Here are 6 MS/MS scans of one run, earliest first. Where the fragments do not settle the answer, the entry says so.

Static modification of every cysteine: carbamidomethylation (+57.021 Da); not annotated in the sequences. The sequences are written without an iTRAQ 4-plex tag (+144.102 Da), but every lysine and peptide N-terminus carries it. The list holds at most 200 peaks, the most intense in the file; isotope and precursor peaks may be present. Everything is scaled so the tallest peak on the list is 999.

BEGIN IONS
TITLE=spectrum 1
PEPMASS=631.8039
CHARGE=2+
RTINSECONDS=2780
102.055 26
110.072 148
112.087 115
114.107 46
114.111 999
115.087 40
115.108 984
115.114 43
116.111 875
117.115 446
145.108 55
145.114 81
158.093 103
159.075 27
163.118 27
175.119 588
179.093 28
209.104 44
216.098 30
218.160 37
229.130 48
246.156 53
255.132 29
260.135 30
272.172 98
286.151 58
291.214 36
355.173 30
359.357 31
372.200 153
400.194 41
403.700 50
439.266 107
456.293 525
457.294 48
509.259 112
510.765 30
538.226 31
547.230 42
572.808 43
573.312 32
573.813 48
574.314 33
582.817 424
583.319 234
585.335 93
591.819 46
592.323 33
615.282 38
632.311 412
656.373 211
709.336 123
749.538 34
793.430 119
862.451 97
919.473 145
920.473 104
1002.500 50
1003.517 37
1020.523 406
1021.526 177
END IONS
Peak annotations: y(1) = 175.119, y(4) = 456.293, y(5) = 585.335, y(6) = 656.373, y(7) = 793.430, b(1) = 246.156, y(1)-NH3 = 158.093, y(2)-NH3 = 229.130, y(4)-NH3 = 439.266, y(8)-H3PO4 = 862.451, b(3)-H3PO4 = 372.200, b(4)-H3PO4 = 509.259, b(6)-H3PO4 = 709.336, b(6)-H3PO4++ = 355.173, b(7)-H3PO4++ = 403.700, b(8)-H3PO4 = 919.473, a(1) = 218.160, parent-H3PO4++ = 582.817, int. HA = 209.104, E immonium = 102.055, H immonium = 110.072, R-NH3 immonium = 112.087, whole tag = 145.108, tag reporter = 114.107, tag reporter = 114.111, tag reporter = 115.108, tag reporter = 115.114, tag reporter = 116.111, tag reporter = 117.115, y(4) isotope = 457.294, parent-H3PO4++ isotope = 583.319, b(8)-H3PO4 isotope = 920.473
Proposed peptide: TGS(ph)HAEPLAR
Estimated confidence: 98%
Mods: phosphorylation on S3; Monoisotopic mass: 1261.5938 Da; Bonds covered: 6 of 9; Protein: Constitutive coactivator of PPAR-gamma-like protein 1 (FAM120A, Q6A0A9); Position in protein: 483-492

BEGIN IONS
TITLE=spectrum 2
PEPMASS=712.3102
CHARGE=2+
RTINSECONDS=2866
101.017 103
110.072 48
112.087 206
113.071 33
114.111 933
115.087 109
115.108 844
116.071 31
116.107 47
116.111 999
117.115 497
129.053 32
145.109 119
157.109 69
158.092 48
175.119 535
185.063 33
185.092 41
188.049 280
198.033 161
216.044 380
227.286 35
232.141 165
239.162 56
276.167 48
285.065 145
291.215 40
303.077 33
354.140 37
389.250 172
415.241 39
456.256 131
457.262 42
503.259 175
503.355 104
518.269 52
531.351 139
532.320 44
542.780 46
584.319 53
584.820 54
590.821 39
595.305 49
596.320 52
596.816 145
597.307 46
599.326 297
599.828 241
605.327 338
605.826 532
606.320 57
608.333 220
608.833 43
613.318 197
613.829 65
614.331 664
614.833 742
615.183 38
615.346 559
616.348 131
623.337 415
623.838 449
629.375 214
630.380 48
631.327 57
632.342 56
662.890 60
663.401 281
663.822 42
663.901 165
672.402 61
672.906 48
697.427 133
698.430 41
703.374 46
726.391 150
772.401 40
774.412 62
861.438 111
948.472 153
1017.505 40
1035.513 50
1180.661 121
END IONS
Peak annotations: y(1) = 175.119, y(2) = 276.167, y(3) = 389.250, y(5) = 615.346, b(1) = 232.141, y(1)-H2O = 157.109, y(1)-NH3 = 158.092, R-NH3 immonium = 112.087, whole tag = 145.109, tag reporter = 114.111, tag reporter = 115.108, tag reporter = 116.107, tag reporter = 116.111, tag reporter = 117.115, y(5) isotope = 616.348
Proposed peptide: SS(ph)RSS(ph)PELTR
Estimated confidence: 45%
Other contenders: SSRS(ph)S(ph)PELTR [40%]; SS(ph)RS(ph)SPELTR [5%]; S(ph)SRSS(ph)PELTR [5%]
Protein: Serine/arginine repetitive matrix protein 2 (Srrm2, Q8BTI8); Position in protein: 1646-1655

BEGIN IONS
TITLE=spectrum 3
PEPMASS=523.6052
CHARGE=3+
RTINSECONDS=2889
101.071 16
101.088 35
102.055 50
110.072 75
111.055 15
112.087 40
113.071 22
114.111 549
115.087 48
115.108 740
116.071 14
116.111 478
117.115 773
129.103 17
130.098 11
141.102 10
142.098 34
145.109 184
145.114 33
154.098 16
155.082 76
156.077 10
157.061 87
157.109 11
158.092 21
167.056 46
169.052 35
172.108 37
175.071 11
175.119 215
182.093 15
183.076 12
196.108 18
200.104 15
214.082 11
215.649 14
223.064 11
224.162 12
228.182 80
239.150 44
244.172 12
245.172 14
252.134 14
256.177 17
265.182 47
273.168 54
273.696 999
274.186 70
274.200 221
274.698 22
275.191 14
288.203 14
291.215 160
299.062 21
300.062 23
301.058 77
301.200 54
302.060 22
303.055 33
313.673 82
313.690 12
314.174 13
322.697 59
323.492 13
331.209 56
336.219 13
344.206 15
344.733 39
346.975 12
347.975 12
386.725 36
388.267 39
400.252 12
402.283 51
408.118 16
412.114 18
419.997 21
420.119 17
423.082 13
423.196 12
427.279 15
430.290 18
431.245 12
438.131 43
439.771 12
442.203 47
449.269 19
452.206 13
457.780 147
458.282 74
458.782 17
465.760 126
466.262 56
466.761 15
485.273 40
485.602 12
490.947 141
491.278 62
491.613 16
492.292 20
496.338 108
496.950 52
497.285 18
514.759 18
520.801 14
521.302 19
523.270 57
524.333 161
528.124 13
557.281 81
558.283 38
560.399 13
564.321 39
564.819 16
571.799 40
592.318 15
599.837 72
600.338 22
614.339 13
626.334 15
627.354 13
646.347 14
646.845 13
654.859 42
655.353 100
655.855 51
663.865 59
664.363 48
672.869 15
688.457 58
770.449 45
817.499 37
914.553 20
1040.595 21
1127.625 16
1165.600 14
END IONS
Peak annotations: y(1) = 175.119, y(2) = 288.203, y(3) = 560.399, y(4) = 688.457, y(4)++ = 344.733, y(5) = 817.499, y(6) = 914.553, y(6)++ = 457.780, b(1) = 273.168, b(2) = 344.206, y(1)-H2O = 157.109, y(1)-NH3 = 158.092, y(4)-NH3++ = 336.219, y(5)-H2O++ = 400.252, y(6)-NH3++ = 449.269, y(7)-H3PO4++ = 492.292, y(8)-H3PO4 = 1040.595, y(8)-H3PO4++ = 520.801, y(9)-H3PO4 = 1127.625, y(9)-H3PO4++ = 564.321, y(10)-H3PO4++ = 599.837, b(5)-H3PO4 = 557.281, b(9)-H3PO4++ = 592.318, a(1) = 245.172, parent-H3PO4+++ = 490.947, int. PEQK = 627.354, Q immonium = 101.071, E immonium = 102.055, R-NH3 immonium = 112.087, whole tag = 145.109, tag reporter = 114.111, tag reporter = 115.108, tag reporter = 116.111, tag reporter = 117.115, y(6)++ isotope = 458.282, y(6)++ 2nd isotope = 458.782, parent-H3PO4+++ isotope = 491.278, parent-H3PO4+++ 2nd isotope = 491.613, b(5)-H3PO4 isotope = 558.283, y(9)-H3PO4++ isotope = 564.819, y(10)-H3PO4++ isotope = 600.338
Proposed peptide: QASGS(ph)PEQKIR
Estimated confidence: 99%
Mods: phosphorylation on S5; Monoisotopic mass: 1567.7963 Da; Bonds covered: 8 of 10; Protein: Leucine-rich repeat flightless-interacting protein 1 (Lrrfip1, Q3UZ39); Position in protein: 601-611

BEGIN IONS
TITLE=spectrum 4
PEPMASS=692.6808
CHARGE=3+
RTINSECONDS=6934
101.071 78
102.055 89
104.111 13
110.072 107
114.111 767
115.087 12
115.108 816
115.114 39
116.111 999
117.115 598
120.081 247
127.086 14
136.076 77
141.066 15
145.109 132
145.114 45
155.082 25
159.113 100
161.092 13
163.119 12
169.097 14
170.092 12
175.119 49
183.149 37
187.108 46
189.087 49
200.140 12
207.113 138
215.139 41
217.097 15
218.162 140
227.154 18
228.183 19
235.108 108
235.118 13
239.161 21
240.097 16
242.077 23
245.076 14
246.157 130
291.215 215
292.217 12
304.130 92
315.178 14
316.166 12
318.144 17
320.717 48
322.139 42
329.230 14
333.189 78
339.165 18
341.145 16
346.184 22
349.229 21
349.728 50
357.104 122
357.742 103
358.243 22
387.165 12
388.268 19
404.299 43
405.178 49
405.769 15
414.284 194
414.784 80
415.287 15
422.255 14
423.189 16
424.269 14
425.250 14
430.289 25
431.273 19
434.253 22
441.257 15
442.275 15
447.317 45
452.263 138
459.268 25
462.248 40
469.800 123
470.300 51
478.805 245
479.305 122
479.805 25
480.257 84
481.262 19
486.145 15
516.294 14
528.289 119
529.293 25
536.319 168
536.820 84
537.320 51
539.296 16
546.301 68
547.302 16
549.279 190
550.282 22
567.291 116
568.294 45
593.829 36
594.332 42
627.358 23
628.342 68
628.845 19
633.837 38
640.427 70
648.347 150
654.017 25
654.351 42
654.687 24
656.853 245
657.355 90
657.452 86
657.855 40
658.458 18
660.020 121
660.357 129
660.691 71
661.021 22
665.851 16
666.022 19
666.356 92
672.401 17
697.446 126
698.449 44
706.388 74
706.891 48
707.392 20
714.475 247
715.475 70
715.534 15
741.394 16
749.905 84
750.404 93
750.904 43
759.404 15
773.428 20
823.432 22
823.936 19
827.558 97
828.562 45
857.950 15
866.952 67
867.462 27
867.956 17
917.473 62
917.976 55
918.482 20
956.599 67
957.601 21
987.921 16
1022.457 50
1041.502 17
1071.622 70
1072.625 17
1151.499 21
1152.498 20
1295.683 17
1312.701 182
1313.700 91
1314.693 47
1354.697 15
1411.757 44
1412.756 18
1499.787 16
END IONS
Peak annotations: y(1) = 291.215, y(2) = 447.317, y(4) = 657.452, y(4)++ = 329.230, y(5) = 714.475, y(5)++ = 357.742, y(6) = 827.558, y(6)++ = 414.284, y(7) = 956.599, y(7)++ = 478.805, y(8) = 1071.622, y(8)++ = 536.319, y(9)++ = 593.829, b(1) = 246.157, b(2) = 333.189, b(3) = 480.257, b(4) = 567.291, b(5) = 666.356, y(2)-NH3 = 430.289, y(4)-NH3 = 640.427, y(4)-NH3++ = 320.717, y(5)-NH3 = 697.446, y(5)-NH3++ = 349.229, y(6)-NH3++ = 405.769, y(7)-H2O++ = 469.800, y(10)-H3PO4++ = 628.342, y(11)-H3PO4 = 1312.701, y(11)-H3PO4++ = 656.853, y(12)-H3PO4 = 1411.757, y(12)-H3PO4++ = 706.388, y(13)-H3PO4++ = 749.905, y(14)-H3PO4++ = 823.432, y(15)-H3PO4++ = 866.952, b(2)-H2O = 315.178, b(3)-H2O = 462.248, b(4)-H2O = 549.279, b(5)-H2O = 648.347, b(9)-H3PO4 = 1022.457, b(10)-H3PO4 = 1151.499, a(1) = 218.162, a(3) = 452.263, a(4) = 539.296, parent-H3PO4+++ = 660.020, int. GP-CO = 127.086, int. GP = 155.082, int. SV-CO = 159.113, int. SV-H2O = 169.097, int. SV = 187.108, int. SF-CO = 207.113, int. SF-H2O = 217.097, int. SF = 235.108, int. DE = 245.076, int. SFS-H2O = 304.130, int. SFS = 322.139, int. GPIR = 424.269, E immonium = 102.055, F immonium = 120.081, whole tag = 145.109, tag reporter = 114.111, tag reporter = 115.108, tag reporter = 115.114, tag reporter = 116.111, tag reporter = 117.115, y(1) isotope = 292.217, y(5)++ isotope = 358.243, y(6)++ isotope = 414.784, y(6)++ 2nd isotope = 415.287, y(7)-H2O++ isotope = 470.300, y(7)++ isotope = 479.305, y(7)++ 2nd isotope = 479.805, b(3) isotope = 481.262, y(8)++ isotope = 536.820, y(8)++ 2nd isotope = 537.320, b(4)-H2O isotope = 550.282, b(4) isotope = 568.294, y(9)++ isotope = 594.332, y(10)-H3PO4++ isotope = 628.845, y(11)-H3PO4++ isotope = 657.355, y(11)-H3PO4++ 2nd isotope = 657.855, y(4) isotope = 658.458, parent-H3PO4+++ isotope = 660.357, parent-H3PO4+++ 2nd isotope = 660.691, parent-H3PO4+++ 3rd isotope = 661.021, y(5)-NH3 isotope = 698.449, y(12)-H3PO4++ isotope = 706.891, y(12)-H3PO4++ 2nd isotope = 707.392, y(5) isotope = 715.475, y(13)-H3PO4++ isotope = 750.404, y(13)-H3PO4++ 2nd isotope = 750.904, y(14)-H3PO4++ isotope = 823.936, y(6) isotope = 828.562, y(7) isotope = 957.601, y(8) isotope = 1072.625, b(10)-H3PO4 isotope = 1152.498, y(11)-H3PO4 isotope = 1313.700, y(11)-H3PO4 2nd isotope = 1314.693, y(12)-H3PO4 isotope = 1412.756
Proposed peptide: TSFSVGS(ph)DDELGPIRK
Estimated confidence: 99%
Mods: phosphorylation on S7; Monoisotopic mass: 2075.0180 Da; Bonds covered: 13 of 15; Protein: Rho GTPase-activating protein 35 (Arhgap35, Q91YM2); Position in protein: 1173-1188

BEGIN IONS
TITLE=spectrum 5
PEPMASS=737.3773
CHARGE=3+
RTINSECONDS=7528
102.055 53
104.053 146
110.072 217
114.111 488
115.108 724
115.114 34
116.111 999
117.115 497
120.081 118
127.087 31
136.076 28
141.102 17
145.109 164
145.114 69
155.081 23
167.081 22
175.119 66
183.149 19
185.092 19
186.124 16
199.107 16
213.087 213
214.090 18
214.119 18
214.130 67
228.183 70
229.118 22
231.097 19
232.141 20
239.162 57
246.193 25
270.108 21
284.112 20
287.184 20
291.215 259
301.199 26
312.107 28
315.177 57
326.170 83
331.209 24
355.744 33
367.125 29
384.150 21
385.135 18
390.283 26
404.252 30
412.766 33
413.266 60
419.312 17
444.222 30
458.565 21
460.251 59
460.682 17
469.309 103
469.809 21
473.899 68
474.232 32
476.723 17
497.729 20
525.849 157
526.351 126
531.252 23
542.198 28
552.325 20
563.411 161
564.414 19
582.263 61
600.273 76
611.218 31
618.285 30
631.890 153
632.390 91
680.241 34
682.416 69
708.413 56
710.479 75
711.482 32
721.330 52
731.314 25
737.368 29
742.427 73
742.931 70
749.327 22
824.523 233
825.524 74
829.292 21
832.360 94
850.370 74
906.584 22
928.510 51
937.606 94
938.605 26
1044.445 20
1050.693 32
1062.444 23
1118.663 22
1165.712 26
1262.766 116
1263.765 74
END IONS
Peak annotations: y(1) = 291.215, y(2) = 563.411, y(3) = 710.479, y(3)++ = 355.744, y(4) = 824.523, y(4)++ = 412.766, y(5) = 937.606, y(5)++ = 469.309, y(6) = 1050.693, y(6)++ = 525.849, y(7) = 1165.712, y(8) = 1262.766, y(8)++ = 631.890, y(9)++ = 682.416, b(1) = 312.107, b(3) = 542.198, y(4)-NH3++ = 404.252, b(2)-H3PO4 = 315.177, b(3)-H3PO4 = 444.222, b(4)-H3PO4 = 531.252, b(4)-H2O = 611.218, b(5)-H3PO4 = 618.285, b(6)-H3PO4 = 749.327, b(6)-H2O = 829.292, b(7)-H3PO4 = 850.370, b(9)-H3PO4 = 1062.444, a(1) = 284.112, int. PD-CO = 185.092, int. TP = 199.107, int. PD = 213.087, int. DL = 229.118, int. TE = 231.097, int. PDL = 326.170, E immonium = 102.055, M immonium = 104.053, F immonium = 120.081, whole tag = 145.109, tag reporter = 114.111, tag reporter = 115.108, tag reporter = 115.114, tag reporter = 116.111, tag reporter = 117.115, int. PD isotope = 214.090, y(5)++ isotope = 469.809, y(6)++ isotope = 526.351, y(2) isotope = 564.414, y(8)++ isotope = 632.390, y(3) isotope = 711.482, y(4) isotope = 825.524, y(5) isotope = 938.605, y(8) isotope = 1263.765
Proposed peptide: S(ph)TESSMTPDLLNFKK
Estimated confidence: 75%
Other contenders: ST(ph)ESSMTPDLLNFKK [20%]

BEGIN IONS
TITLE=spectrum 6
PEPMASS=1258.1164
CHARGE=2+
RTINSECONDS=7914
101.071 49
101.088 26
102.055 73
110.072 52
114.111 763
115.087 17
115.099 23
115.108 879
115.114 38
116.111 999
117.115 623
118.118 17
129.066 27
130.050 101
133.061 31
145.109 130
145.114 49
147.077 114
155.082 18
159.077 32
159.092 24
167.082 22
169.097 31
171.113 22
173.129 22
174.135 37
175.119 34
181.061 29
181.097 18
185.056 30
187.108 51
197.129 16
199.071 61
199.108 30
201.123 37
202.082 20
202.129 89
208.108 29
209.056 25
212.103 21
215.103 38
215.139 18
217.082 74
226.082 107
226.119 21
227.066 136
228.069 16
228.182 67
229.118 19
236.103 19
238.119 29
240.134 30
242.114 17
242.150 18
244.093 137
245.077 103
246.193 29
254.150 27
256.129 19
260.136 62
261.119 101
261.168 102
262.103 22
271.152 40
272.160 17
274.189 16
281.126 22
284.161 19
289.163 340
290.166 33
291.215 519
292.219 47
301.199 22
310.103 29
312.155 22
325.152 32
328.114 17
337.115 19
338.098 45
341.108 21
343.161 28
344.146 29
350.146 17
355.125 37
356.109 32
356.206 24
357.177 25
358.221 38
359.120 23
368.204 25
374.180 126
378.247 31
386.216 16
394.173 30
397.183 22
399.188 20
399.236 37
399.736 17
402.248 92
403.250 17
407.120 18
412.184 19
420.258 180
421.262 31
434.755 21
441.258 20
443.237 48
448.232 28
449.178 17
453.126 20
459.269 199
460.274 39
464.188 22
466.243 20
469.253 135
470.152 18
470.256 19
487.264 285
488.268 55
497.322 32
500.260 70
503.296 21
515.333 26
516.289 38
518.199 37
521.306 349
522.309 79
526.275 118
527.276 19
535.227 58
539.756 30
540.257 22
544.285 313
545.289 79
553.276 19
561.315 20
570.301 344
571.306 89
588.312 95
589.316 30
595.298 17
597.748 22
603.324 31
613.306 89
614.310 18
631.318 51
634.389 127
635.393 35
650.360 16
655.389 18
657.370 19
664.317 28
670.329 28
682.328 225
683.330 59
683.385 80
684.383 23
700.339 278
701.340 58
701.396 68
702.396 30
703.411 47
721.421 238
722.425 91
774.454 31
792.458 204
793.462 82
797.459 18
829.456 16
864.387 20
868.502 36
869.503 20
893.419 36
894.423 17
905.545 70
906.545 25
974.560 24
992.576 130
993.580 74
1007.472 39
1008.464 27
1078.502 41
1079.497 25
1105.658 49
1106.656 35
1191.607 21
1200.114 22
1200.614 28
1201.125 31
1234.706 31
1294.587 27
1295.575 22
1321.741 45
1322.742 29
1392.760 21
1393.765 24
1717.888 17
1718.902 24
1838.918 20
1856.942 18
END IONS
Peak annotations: y(1) = 291.215, y(2) = 420.258, y(3) = 521.306, y(4) = 634.389, y(5) = 721.421, y(6) = 792.458, y(7) = 905.545, y(8) = 992.576, y(9) = 1105.658, y(10) = 1234.706, y(11) = 1321.741, y(12) = 1392.760, b(1) = 202.129, b(2) = 289.163, b(3) = 386.216, b(4) = 487.264, b(5) = 544.285, b(6) = 631.318, y(1)-NH3 = 274.189, y(2)-H2O = 402.248, y(3)-H2O = 503.296, y(5)-H2O = 703.411, y(6)-H2O = 774.454, y(8)-H2O = 974.560, b(2)-H2O = 271.152, b(3)-H2O = 368.204, b(4)-H2O = 469.253, b(5)-H2O = 526.275, b(6)-H2O = 613.306, b(7)-H3PO4 = 700.339, a(1) = 174.135, a(2) = 261.168, a(3) = 358.221, a(4) = 459.269, a(5) = 516.289, a(6) = 603.324, int. TG = 159.077, int. PT-CO = 171.113, int. LS-CO = 173.129, int. PT-H2O = 181.097, int. LT-H2O = 197.129, int. SE-H2O = 199.071, int. PT = 199.108, int. LS = 201.123, int. PN = 212.103, int. LT = 215.139, int. SE = 217.082, int. PTG-H2O = 238.119, int. SLA-H2O = 254.150, int. PTG = 256.129, int. SLA = 272.160, int. SPTG = 343.161, int. PNNA = 397.183, E immonium = 102.055, whole tag = 145.109, tag reporter = 114.111, tag reporter = 115.108, tag reporter = 115.114, tag reporter = 116.111, tag reporter = 117.115, tag reporter isotope = 118.118, b(2) isotope = 290.166, y(1) isotope = 292.219, y(2)-H2O isotope = 403.250, y(2) isotope = 421.262, a(4) isotope = 460.274, b(4)-H2O isotope = 470.256, b(4) isotope = 488.268, y(3) isotope = 522.309, b(5)-H2O isotope = 527.276, b(5) isotope = 545.289, b(6)-H2O isotope = 614.310, y(4) isotope = 635.393, b(7)-H3PO4 isotope = 701.340, y(5) isotope = 722.425, y(6) isotope = 793.462, y(7) isotope = 906.545, y(8) isotope = 993.580, y(9) isotope = 1106.656, y(11) isotope = 1322.742, y(12) isotope = 1393.765
Proposed peptide: GSPTGSS(ph)PNNASELSLASLTEK
Estimated confidence: 95%
Mods: phosphorylation on S7; Monoisotopic mass: 2514.2094 Da; Bonds covered: 18 of 21; Protein: Cytospin-B (Specc1, Q5SXY1); Position in protein: 354-375

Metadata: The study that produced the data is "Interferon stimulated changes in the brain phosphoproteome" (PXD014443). Sample organism: Mus musculus. Sample details: material: primary astrocytes; extract: singly phosphorylated peptides; fraction: 2. Proteolytic enzyme: trypsin. The mass spectrometer was Q Exactive.